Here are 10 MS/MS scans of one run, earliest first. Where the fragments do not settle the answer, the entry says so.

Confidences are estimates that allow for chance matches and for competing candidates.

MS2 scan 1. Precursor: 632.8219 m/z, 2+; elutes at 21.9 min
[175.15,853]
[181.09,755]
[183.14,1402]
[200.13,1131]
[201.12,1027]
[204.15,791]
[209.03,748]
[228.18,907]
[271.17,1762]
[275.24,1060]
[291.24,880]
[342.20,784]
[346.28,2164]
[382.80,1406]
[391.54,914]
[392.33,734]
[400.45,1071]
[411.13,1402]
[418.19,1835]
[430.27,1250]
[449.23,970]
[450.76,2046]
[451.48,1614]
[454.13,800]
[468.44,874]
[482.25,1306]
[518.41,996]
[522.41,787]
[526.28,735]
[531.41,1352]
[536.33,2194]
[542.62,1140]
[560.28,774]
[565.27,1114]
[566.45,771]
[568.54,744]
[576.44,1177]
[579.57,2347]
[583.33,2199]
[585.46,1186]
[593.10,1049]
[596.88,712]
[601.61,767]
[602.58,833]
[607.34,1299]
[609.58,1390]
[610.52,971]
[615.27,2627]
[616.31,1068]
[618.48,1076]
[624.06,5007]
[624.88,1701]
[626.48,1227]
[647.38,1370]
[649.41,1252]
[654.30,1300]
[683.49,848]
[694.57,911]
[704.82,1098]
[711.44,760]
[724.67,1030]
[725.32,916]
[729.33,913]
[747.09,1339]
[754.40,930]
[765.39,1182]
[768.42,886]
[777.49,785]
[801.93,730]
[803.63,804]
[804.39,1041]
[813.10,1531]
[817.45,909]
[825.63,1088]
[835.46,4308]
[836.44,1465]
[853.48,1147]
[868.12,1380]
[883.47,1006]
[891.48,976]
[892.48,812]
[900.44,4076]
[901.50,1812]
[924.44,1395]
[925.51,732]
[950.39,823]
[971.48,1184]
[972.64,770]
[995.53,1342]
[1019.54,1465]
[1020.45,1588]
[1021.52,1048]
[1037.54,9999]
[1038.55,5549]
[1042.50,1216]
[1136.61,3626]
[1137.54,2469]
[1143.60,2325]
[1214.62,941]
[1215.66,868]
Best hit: KVSN[Deamidated]GELSGTSGK
Confidence in the match: 99%
Other possibilities: nothing close
Formula: C51H89N15O22; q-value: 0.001
Peak labels: 200.13 = a2; 204.15 = y2; 228.18 = b2; 291.24 = y3; 430.27 = b4; 449.23 = y5; 536.33 = y6; 624.06 = parent-H2O^2+; 649.41 = y7; 711.44 = b7-H2O; 729.33 = b7; 835.46 = y9; 836.44 = y9 M+1; 950.39 = y10; 1037.54 = y11; 1038.55 = y11 M+1; 1136.61 = y12; 1137.54 = y12 M+1

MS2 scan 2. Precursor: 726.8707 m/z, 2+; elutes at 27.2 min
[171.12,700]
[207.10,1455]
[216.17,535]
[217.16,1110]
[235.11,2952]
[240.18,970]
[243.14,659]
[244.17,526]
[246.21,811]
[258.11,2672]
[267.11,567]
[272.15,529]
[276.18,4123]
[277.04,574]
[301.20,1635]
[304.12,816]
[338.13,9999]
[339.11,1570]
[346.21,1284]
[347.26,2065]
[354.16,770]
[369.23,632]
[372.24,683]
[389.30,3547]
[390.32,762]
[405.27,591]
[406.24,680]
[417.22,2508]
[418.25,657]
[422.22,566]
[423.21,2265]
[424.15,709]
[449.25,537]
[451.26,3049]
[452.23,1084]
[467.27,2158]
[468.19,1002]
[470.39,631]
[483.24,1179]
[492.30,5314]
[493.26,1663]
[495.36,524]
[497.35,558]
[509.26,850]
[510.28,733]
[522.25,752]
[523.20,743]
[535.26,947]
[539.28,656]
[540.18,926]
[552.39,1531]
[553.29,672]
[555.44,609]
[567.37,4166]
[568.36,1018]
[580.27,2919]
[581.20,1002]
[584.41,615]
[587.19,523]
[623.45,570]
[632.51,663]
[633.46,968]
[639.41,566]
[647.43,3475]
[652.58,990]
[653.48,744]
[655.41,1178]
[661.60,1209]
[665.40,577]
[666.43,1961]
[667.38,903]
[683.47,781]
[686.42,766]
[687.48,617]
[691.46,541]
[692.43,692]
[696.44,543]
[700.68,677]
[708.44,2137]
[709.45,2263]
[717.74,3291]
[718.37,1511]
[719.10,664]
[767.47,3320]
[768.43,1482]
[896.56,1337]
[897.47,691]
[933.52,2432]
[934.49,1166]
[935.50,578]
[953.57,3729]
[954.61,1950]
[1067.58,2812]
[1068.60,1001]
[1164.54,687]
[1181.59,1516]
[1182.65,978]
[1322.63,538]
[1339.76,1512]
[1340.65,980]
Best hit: IGTNNGETVGYTVK
Confidence in the match: 99%
Other possibilities: nothing close
Formula: C62H101N17O23; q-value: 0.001
Peak labels: 171.12 = b2; 246.21 = y2; 272.15 = b3; 347.26 = y3; 369.23 = b4-NH3; 483.24 = b5-NH3; 492.30 = y4-H2O; 510.28 = y4; 539.28 = b6-H2O; 567.37 = y5; 568.36 = y5 M+1; 666.43 = y6; 667.38 = y6 M+1; 686.42 = b7; 717.74 = parent-H2O^2+; 767.47 = y7; 768.43 = y7 M+1; 896.56 = y8; 897.47 = y8 M+1; 953.57 = y9; 954.61 = y9 M+1; 1067.58 = y10; 1068.60 = y10 M+1; 1164.54 = y11-NH3; 1181.59 = y11; 1182.65 = y11 M+1; 1322.63 = y13-NH3; 1339.76 = y13; 1340.65 = y13 M+1

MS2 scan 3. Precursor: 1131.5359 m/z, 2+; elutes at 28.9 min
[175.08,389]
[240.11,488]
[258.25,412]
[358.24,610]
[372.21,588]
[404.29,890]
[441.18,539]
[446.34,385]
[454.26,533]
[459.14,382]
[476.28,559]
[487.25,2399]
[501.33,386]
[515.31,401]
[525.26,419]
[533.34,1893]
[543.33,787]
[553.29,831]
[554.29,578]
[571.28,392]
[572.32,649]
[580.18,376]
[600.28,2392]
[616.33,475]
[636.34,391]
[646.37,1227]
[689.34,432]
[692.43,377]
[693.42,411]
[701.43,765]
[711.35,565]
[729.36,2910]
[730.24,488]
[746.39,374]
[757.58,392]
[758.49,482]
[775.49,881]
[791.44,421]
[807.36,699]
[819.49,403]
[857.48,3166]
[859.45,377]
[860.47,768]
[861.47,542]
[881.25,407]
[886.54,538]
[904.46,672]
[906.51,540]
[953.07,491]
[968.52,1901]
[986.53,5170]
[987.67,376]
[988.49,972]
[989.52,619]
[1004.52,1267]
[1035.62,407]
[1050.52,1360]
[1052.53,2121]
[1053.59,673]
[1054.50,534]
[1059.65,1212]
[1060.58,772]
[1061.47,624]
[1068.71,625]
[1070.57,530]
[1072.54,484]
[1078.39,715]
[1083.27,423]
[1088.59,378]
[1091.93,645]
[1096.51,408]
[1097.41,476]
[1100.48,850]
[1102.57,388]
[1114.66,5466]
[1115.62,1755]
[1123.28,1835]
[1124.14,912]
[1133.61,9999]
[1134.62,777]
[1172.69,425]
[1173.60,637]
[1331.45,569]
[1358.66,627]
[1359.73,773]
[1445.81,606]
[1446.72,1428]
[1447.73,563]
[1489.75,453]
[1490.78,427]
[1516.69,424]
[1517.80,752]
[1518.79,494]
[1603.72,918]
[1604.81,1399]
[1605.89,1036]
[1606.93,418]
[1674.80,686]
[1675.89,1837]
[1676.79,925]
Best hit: QGSESVASASGQIAQGN[Deamidated]QDLSAR
Confidence in the match: 50%
Other possibilities: QGSESVASASGQ[Deamidated]IAQGNQDLSAR (prob. 25%); QGSESVASASGQIAQ[Deamidated]GNQDLSAR (prob. 20%)
Peak labels (top candidate): 175.08 = y1; 446.34 = y4; 543.33 = y5-H2O; 571.28 = b6-NH3; 689.34 = y6; 729.36 = b8-NH3; 730.24 = b8-NH3 M+1; 746.39 = b8; 886.54 = b10-H2O; 904.46 = b10; 986.53 = y20-H2O^2+; 1072.54 = b12-NH3; 1173.60 = y11; 1358.66 = y13; 1445.81 = y14; 1516.69 = y15; 1603.72 = y16; 1674.80 = y17

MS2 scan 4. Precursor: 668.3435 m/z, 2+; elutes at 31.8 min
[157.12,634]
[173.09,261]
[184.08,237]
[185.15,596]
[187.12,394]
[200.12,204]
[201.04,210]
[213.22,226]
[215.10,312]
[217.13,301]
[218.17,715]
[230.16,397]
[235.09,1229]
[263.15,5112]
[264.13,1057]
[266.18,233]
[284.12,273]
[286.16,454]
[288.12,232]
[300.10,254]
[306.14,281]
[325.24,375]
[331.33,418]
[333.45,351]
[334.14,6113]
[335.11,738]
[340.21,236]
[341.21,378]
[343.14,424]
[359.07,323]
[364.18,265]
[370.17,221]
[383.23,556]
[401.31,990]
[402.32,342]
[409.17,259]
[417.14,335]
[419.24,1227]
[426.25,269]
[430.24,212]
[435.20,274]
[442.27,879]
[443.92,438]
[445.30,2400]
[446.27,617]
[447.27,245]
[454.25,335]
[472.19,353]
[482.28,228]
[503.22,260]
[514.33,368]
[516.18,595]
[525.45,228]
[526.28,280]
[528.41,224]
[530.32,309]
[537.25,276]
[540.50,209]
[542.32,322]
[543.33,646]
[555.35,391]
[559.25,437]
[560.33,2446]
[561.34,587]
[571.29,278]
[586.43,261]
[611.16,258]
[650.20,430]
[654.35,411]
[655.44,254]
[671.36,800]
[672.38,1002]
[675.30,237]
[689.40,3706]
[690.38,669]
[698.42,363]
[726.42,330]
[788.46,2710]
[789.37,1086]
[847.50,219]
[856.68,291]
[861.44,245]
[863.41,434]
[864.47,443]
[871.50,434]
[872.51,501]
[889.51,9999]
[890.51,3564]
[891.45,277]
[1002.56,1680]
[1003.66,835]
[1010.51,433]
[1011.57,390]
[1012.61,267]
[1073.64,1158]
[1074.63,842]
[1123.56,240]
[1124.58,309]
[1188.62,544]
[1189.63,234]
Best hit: FDAITVEN[Deamidated]NIAK
Confidence in the match: 80%
Other possibilities: FDAITVENN[Deamidated]IAK (prob. 20%)
Peak labels (top candidate): 200.12 = y2-H2O; 218.17 = y2; 235.09 = a2; 263.15 = b2; 306.14 = a3; 331.33 = y3; 334.14 = b3; 419.24 = a4; 445.30 = y4; 446.27 = y4 M+1; 447.27 = b4; 530.32 = b5-H2O; 542.32 = y5-H2O; 543.33 = y5-NH3; 560.33 = y5; 561.34 = y5 M+1; 671.36 = y6-H2O; 672.38 = y6-NH3; 689.40 = y6; 690.38 = y6 M+1; 788.46 = y7; 789.37 = y7 M+1; 871.50 = y8-H2O; 872.51 = y8-NH3; 889.51 = y8; 890.51 = y8 M+1; 891.45 = b8; 1002.56 = y9; 1003.66 = y9 M+1; 1073.64 = y10; 1074.63 = y10 M+1; 1188.62 = y11; 1189.63 = b11

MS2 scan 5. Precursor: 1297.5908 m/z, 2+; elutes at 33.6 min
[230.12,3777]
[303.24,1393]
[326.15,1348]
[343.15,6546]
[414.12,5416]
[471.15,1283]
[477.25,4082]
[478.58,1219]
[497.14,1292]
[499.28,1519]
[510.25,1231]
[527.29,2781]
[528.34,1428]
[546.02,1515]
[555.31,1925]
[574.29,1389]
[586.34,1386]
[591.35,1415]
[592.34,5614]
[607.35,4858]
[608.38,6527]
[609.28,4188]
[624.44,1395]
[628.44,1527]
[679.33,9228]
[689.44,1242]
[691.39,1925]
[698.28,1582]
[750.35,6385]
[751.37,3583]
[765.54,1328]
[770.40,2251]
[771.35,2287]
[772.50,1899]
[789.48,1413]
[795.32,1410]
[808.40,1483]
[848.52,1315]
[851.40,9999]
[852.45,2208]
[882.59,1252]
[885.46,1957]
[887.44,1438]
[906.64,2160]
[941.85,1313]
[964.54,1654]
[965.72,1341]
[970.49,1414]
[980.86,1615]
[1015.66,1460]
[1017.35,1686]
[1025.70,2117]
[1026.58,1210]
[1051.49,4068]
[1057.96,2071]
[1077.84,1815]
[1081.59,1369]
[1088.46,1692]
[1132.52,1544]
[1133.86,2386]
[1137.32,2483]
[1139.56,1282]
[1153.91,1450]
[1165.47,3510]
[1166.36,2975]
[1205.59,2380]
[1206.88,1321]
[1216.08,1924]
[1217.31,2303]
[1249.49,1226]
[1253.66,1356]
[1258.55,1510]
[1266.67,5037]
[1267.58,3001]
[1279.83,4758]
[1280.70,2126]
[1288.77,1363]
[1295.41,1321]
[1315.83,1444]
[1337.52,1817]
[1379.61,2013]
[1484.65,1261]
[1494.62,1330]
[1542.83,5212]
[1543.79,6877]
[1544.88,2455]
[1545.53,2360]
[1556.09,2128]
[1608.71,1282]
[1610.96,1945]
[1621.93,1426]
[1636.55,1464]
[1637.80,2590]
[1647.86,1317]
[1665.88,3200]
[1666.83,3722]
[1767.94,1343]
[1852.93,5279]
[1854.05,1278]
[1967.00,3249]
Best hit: DNIALTDGEGNDLTNSLTASN[Deamidated]GGESK
Confidence in the match: 95%
Other possibilities: nothing close
Formula: C103H168N30O48; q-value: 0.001
Peak labels: 230.12 = b2; 326.15 = b3-NH3; 343.15 = b3; 414.12 = b4; 477.25 = y5; 499.28 = a5; 510.25 = b5-NH3; 527.29 = b5; 574.29 = y6-H2O; 592.34 = y6; 628.44 = b6; 679.33 = y7; 750.35 = y8; 751.37 = y8 M+1; 851.40 = y9; 852.45 = y9 M+1; 964.54 = y10; 1051.49 = y11; 1165.47 = y12; 1166.36 = y12 M+1; 1266.67 = y13; 1267.58 = y13 M+1; 1288.77 = parent-H2O^2+; 1379.61 = y14; 1494.62 = y15; 1543.79 = b15; 1544.88 = b15 M+1; 1608.71 = y16; 1665.88 = y17; 1666.83 = y17 M+1; 1967.00 = y20

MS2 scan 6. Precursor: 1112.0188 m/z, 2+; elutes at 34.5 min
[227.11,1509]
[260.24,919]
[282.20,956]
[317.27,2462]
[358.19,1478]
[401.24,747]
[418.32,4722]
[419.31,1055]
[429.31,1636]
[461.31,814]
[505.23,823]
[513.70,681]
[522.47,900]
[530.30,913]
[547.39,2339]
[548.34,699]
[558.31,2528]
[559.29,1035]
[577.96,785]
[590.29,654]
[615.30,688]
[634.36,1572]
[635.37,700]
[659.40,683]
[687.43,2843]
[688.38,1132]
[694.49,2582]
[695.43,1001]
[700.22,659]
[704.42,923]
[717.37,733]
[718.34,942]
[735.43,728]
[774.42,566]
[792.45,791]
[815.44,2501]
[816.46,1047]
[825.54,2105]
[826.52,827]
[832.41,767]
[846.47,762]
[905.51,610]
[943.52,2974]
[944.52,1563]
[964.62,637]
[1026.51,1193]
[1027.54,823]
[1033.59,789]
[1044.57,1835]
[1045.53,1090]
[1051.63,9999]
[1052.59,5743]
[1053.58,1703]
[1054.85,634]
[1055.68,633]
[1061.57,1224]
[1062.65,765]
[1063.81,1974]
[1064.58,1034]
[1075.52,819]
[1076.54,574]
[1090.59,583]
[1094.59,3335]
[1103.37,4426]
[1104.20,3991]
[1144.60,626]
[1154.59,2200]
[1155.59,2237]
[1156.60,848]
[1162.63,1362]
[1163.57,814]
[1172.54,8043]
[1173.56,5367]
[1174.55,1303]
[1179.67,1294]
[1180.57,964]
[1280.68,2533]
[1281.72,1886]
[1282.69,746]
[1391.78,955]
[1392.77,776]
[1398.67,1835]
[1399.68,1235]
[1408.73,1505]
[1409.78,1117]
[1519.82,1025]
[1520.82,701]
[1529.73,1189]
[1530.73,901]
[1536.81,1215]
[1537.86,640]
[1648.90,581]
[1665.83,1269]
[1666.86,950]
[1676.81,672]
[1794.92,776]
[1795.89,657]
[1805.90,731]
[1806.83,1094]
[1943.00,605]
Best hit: PPSFEEQQTQPEMFETGIK
Confidence in the match: 99%
Other possibilities: nothing close
Formula: C98H147N23O34S; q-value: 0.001
Peak labels: 260.24 = y2; 282.20 = b3; 317.27 = y3; 418.32 = y4; 419.31 = y4 M+1; 429.31 = b4; 530.30 = a5; 547.39 = y5; 548.34 = y5 M+1; 558.31 = b5; 559.29 = b5 M+1; 590.29 = y10^2+; 659.40 = a6; 687.43 = b6; 688.38 = b6 M+1; 694.49 = y6; 695.43 = y6 M+1; 815.44 = b7; 816.46 = b7 M+1; 825.54 = y7; 826.52 = y7 M+1; 943.52 = b8; 944.52 = b8 M+1; 1026.51 = b9-H2O; 1033.59 = y9-H2O; 1044.57 = b9; 1045.53 = b9 M+1; 1051.63 = y9; 1052.59 = y9 M+1; 1063.81 = y18^2+; 1103.37 = parent-H2O^2+; 1144.60 = a10; 1154.59 = b10-H2O; 1155.59 = b10-NH3; 1156.60 = b10-NH3 M+1; 1162.63 = y10-NH3; 1163.57 = y10-NH3 M+1; 1172.54 = b10; 1173.56 = b10 M+1; 1179.67 = y10; 1180.57 = y10 M+1; 1280.68 = y11; 1281.72 = y11 M+1; 1391.78 = y12-NH3; 1392.77 = y12-NH3 M+1; 1398.67 = b12; 1399.68 = b12 M+1; 1408.73 = y12; 1409.78 = y12 M+1; 1519.82 = y13-NH3; 1520.82 = y13-NH3 M+1; 1529.73 = b13; 1530.73 = b13 M+1; 1536.81 = y13; 1537.86 = y13 M+1; 1665.83 = y14; 1666.86 = y14 M+1; 1676.81 = b14; 1794.92 = y15; 1795.89 = y15 M+1; 1805.90 = b15

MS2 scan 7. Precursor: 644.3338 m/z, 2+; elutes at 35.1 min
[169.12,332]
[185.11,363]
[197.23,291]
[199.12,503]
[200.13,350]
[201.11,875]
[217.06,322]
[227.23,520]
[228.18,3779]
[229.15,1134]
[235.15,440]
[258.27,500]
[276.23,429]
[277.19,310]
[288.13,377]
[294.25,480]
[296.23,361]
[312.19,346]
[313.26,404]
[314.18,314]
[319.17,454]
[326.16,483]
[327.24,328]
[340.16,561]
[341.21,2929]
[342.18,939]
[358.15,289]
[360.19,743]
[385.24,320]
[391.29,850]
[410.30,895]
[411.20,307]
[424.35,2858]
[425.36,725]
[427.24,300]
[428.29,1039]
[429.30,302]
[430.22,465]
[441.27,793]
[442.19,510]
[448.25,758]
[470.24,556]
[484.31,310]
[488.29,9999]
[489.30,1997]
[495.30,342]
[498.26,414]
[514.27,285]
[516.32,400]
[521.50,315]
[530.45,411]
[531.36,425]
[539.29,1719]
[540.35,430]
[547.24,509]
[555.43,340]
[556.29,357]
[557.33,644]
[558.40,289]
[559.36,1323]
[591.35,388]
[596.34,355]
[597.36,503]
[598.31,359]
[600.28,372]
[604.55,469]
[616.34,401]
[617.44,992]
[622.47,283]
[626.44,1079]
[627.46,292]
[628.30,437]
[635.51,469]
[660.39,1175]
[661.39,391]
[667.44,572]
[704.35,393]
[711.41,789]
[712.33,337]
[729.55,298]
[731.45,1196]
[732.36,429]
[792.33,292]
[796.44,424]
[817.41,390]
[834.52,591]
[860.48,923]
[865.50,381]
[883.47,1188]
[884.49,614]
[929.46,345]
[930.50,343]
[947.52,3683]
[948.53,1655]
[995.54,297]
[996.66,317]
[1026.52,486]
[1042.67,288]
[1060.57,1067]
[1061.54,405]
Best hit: [Carbamyl]-ALLSEATAPPM[Oxidation]K
Confidence in the match: 85%
Other possibilities: nothing close
Formula: C55H94N14O19S; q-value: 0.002
Peak labels: 228.18 = b2; 276.23 = y2-H2O; 294.25 = y2; 313.26 = a3; 341.21 = b3; 391.29 = y3; 410.30 = b4-H2O; 411.20 = b4-H2O M+1; 428.29 = b4; 429.30 = b4 M+1; 488.29 = y4; 489.30 = y4 M+1; 539.29 = b5-H2O; 540.35 = b5-H2O M+1; 557.33 = b5; 558.40 = b5 M+1; 559.36 = y5; 628.30 = b6; 660.39 = y6; 661.39 = y6 M+1; 711.41 = b7-H2O; 712.33 = b7-H2O M+1; 731.45 = y7; 732.36 = y7 M+1; 860.48 = y8; 929.46 = y9-H2O; 947.52 = y9; 948.53 = y9 M+1; 1042.67 = y10-H2O; 1060.57 = y10; 1061.54 = y10 M+1

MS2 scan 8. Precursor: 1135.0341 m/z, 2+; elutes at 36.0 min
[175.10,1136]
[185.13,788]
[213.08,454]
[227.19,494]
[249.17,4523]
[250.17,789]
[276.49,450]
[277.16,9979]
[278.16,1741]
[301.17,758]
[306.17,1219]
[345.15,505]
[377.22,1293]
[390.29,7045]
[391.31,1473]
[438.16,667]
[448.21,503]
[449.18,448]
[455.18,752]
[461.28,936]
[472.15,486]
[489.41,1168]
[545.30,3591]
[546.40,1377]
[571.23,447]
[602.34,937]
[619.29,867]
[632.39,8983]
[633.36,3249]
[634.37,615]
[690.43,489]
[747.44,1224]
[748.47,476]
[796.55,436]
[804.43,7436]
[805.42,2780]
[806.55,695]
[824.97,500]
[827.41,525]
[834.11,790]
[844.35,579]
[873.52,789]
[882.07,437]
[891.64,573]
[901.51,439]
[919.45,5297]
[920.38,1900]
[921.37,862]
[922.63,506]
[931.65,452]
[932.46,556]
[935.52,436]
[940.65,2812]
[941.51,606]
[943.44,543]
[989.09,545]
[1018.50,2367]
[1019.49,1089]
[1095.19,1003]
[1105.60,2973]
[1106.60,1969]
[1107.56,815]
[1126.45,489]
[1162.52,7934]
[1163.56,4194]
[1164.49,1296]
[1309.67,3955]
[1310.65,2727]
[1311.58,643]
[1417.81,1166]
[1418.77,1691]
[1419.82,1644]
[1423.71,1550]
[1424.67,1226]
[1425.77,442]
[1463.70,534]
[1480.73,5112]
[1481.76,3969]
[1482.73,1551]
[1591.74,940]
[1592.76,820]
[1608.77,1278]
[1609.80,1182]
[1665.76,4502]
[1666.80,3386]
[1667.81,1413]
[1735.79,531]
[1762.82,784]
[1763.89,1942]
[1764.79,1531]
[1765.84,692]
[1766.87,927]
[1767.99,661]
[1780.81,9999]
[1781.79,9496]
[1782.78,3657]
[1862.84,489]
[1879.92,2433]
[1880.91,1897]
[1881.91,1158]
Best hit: YLLVN[Deamidated]GQGNFGSVDGDSPAAMR
Confidence in the match: 65%
Other possibilities: YLLVNGQGN[Deamidated]FGSVDGDSPAAMR (prob. 25%)
Peak labels (top candidate): 175.10 = y1; 249.17 = a2; 277.16 = b2; 306.17 = y2; 377.22 = y3; 390.29 = b3; 391.31 = b3 M+1; 448.21 = y4; 461.28 = a4; 489.41 = b4; 545.30 = y5; 546.40 = y5 M+1; 632.39 = y6; 633.36 = y6 M+1; 747.44 = y7; 748.47 = y7 M+1; 804.43 = y8; 805.42 = y8 M+1; 882.07 = y18-H2O^2+; 901.51 = y9-H2O; 919.45 = y9; 920.38 = y9 M+1; 932.46 = a9; 940.65 = y19^2+; 943.44 = b9-NH3; 1018.50 = y10; 1019.49 = y10 M+1; 1105.60 = y11; 1106.60 = y11 M+1; 1107.56 = b10; 1162.52 = y12; 1163.56 = y12 M+1; 1309.67 = y13; 1310.65 = y13 M+1; 1423.71 = y14; 1424.67 = y14 M+1; 1463.70 = y15-NH3; 1480.73 = y15; 1481.76 = y15 M+1; 1591.74 = y16-NH3; 1592.76 = y16-NH3 M+1; 1608.77 = y16; 1609.80 = y16 M+1; 1665.76 = y17; 1666.80 = y17 M+1; 1762.82 = y18-H2O; 1780.81 = y18; 1781.79 = y18 M+1; 1862.84 = y19-NH3; 1879.92 = y19; 1880.91 = y19 M+1

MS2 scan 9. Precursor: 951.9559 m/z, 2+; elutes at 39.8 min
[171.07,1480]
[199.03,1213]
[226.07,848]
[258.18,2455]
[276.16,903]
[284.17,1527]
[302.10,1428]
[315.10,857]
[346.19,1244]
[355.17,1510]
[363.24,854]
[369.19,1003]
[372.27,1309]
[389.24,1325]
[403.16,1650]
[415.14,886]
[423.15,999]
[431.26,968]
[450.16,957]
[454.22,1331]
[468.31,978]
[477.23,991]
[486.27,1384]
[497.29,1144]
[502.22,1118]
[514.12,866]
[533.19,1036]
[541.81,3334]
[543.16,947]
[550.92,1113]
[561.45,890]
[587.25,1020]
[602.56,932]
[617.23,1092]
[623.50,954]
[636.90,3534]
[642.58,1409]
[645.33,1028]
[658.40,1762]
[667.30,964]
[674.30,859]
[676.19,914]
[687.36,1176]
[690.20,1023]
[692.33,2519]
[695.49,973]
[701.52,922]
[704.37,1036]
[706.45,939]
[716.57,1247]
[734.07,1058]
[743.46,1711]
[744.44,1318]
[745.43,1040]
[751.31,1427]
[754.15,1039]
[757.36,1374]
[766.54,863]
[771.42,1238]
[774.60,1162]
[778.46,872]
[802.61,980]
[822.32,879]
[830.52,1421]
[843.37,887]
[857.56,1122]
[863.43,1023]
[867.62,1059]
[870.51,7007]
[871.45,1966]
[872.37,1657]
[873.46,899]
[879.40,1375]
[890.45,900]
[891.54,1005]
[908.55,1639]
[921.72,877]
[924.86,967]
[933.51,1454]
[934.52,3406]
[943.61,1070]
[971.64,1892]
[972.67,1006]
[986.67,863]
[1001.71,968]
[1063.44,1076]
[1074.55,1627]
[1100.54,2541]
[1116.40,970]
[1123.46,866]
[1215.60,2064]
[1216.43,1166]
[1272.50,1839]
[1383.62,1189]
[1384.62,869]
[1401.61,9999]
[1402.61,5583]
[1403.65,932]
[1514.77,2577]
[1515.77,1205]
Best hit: VPAAN[Deamidated]GMDITEDGEIIGLS
Confidence in the match: 90%
Other possibilities: nothing close
Formula: C80H131N19O32S; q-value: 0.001
Peak labels: 258.18 = y3-H2O; 276.16 = y3; 389.24 = y4; 454.22 = b5; 757.36 = b8; 870.51 = b9; 871.45 = b9 M+1; 971.64 = b10; 972.67 = b10 M+1; 1100.54 = b11; 1215.60 = b12; 1216.43 = b12 M+1; 1383.62 = b14-H2O; 1401.61 = b14; 1402.61 = b14 M+1; 1514.77 = b15; 1515.77 = b15 M+1

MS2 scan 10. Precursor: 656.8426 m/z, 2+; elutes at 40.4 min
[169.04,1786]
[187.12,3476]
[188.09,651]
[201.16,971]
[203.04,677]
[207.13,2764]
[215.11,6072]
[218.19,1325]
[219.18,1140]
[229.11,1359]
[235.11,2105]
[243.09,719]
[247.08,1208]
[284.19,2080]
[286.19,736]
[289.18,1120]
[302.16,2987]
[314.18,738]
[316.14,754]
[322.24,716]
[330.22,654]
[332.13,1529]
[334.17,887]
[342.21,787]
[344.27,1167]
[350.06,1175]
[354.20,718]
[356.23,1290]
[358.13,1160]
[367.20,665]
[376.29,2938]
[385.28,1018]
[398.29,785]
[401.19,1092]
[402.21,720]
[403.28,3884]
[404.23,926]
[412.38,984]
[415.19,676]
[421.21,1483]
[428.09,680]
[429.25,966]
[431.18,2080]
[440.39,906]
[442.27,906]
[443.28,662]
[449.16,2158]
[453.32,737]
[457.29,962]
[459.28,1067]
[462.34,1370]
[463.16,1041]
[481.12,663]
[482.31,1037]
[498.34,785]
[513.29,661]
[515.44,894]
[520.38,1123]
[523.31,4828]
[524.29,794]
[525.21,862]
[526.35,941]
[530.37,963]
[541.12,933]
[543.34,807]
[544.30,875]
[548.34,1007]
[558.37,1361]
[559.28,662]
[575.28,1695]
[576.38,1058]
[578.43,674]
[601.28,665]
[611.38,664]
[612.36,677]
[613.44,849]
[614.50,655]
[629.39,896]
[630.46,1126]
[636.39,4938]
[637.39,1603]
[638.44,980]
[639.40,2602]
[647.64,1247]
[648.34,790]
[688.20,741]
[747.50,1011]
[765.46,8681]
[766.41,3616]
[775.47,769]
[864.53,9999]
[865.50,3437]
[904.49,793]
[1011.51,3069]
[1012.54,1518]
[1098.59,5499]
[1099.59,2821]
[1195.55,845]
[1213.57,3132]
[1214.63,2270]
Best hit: VN[Deamidated]SFVELFSAAK
Confidence in the match: 99%
Other possibilities: nothing close
Formula: C61H93N13O19; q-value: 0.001
Peak labels: 187.12 = a2; 201.16 = y2-NH3; 215.11 = b2; 218.19 = y2; 284.19 = b3-H2O; 289.18 = y3; 302.16 = b3; 376.29 = y4; 421.21 = a4; 431.18 = b4-H2O; 449.16 = b4; 520.38 = a5; 523.31 = y5; 524.29 = y5 M+1; 530.37 = b5-H2O; 548.34 = b5; 636.39 = y6; 637.39 = y6 M+1; 765.46 = y7; 766.41 = y7 M+1; 864.53 = y8; 865.50 = y8 M+1; 1011.51 = y9; 1012.54 = y9 M+1; 1098.59 = y10; 1099.59 = y10 M+1; 1213.57 = y11; 1214.63 = y11 M+1

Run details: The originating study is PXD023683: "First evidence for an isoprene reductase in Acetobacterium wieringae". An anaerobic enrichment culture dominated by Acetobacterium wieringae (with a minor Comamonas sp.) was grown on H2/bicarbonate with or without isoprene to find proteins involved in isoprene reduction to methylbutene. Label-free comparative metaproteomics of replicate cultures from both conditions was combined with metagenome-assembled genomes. Pooled cell aggregates bead-beaten, 30 kDa filter washed, FASP with DTT/iodoacetamide and trypsin; nanoLC C18 30 min gradient, Orbitrap Fusion Lumos positive ESI data-dependent acquisition, label-free. The sample: organism: enrichment culture (Acetobacterium wieringae and Comamonas sp.); material: cells; medium: H2/bicarbonate minimal medium; treatment: no isoprene; time: 10 days. enzyme=trypsin. Note that the data were acquired on Orbitrap Fusion Lumos with HCD fragmentation. Fragments were measured at unit resolution, so match them within 0.5 m/z.